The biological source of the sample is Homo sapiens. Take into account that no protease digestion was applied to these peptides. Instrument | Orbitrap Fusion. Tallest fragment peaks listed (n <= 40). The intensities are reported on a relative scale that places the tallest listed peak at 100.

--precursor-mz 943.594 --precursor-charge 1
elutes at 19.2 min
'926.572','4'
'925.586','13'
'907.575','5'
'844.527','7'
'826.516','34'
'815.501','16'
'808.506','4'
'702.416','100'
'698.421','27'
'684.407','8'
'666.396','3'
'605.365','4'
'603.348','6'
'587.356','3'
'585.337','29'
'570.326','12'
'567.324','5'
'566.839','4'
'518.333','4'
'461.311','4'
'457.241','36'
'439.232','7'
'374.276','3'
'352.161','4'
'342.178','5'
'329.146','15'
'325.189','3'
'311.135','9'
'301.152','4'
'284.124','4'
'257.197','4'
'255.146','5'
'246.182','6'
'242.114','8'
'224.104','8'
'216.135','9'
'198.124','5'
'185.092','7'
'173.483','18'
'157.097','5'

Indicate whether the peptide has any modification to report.
No, there is none to report.

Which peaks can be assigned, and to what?
246.182 y_2, 374.276 y_3, 461.311 y_4, 518.333 y_5, 605.365 y_6, 702.416 y_7, 815.501 y_8, 570.326 b_6, 698.421 b_7, 826.516 b_8, 587.356 y_6-H2O, 684.407 y_7-H2O, 808.506 b_8-H2O, 925.586 prec-H2O, 926.572 prec-NH3, 157.097 PS-CO internal, 185.092 PS internal, 198.124 SK-H2O internal, 216.135 SK internal, 224.104 PSG-H2O internal, 242.114 PSG internal, 257.197 KK internal, 329.146 PSGS internal, 457.241 PSGSK internal, 585.337 PSGSKK internal

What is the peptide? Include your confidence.
KLPSGSKKV
Assignment confidence: 99%
Lower-ranked matches: -

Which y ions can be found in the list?
y2, y3, y4, y5, y6, y7 and y8.